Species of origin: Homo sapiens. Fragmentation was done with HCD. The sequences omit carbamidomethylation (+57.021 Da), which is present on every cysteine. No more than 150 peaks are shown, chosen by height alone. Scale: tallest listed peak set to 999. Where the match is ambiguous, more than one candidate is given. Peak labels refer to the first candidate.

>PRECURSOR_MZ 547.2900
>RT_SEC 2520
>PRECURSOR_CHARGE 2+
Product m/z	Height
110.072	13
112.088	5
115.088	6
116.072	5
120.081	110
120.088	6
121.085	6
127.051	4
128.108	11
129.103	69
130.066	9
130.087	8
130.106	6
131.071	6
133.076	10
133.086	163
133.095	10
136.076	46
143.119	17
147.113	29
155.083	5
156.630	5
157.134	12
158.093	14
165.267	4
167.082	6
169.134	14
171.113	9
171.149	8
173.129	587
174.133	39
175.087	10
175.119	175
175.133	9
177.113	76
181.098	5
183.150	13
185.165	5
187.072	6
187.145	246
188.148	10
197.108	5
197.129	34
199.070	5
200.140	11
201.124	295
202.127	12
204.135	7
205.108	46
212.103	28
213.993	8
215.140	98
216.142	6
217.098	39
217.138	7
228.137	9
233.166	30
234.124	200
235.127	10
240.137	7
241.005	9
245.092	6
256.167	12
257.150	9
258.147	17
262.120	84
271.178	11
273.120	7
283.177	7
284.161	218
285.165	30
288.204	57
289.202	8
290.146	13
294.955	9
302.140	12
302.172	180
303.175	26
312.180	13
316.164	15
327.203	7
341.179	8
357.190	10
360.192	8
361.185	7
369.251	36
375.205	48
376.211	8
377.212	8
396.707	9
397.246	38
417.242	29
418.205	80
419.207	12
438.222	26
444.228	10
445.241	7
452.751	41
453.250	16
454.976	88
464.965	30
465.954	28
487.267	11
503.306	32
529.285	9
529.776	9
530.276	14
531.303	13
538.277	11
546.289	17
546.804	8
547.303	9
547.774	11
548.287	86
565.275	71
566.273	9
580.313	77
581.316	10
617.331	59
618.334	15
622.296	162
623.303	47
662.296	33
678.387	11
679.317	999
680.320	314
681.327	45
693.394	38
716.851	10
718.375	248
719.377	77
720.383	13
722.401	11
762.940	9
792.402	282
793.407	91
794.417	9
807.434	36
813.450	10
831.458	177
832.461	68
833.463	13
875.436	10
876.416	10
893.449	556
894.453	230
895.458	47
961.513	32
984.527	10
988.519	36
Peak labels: 112.088 is R-17 immonium, 120.081 is F immonium, 121.085 is F immonium isotope, 143.119 is int. LG-28, 158.093 is y1-17, 171.113 is int. LG, 173.129 is a2, 174.133 is a2 isotope, 175.119 is y1, 187.072 is int. AD, 187.145 is int. IT-28, 188.148 is int. IT-28 isotope, 197.129 is int. IT-18, 201.124 is b2, 202.127 is b2 isotope, 215.140 is int. IT, 216.142 is int. IT isotope, 228.137 is int. LGG, 262.120 is int. GGF, 273.120 is y2-17, 284.161 is b3-18, 285.165 is b3-18 isotope, 290.146 is y2, 302.172 is b3, 303.175 is b3 isotope, 361.185 is y3, 375.205 is int. LGGF, 376.211 is int. LGGF isotope, 396.707 is y8^2+, 397.246 is b4-18, 418.205 is y4, 419.207 is y4 isotope, 438.222 is y9-18^2+, 538.277 is p-18^2+, 565.275 is y5, 566.273 is y5 isotope, 622.296 is y6, 623.303 is y6 isotope, 662.296 is y7-17, 679.317 is y7, 680.320 is y7 isotope, 681.327 is y7 2nd isotope, 792.402 is y8, 793.407 is y8 isotope, 794.417 is y8 2nd isotope, 875.436 is y9-18, 876.416 is y9-17, 893.449 is y9, 894.453 is y9 isotope, 895.458 is y9 2nd isotope, 988.519 is y10-18
Hits:
1. SITLGGFGADR | strong, 90%
Molecular formula: C47H76N14O16; Intensity explained: 67%; Source protein: TM2 domain-containing protein 3 (TM2D3, Q9BRN9); Organism: Homo sapiens; Order taken from the database: S1-I2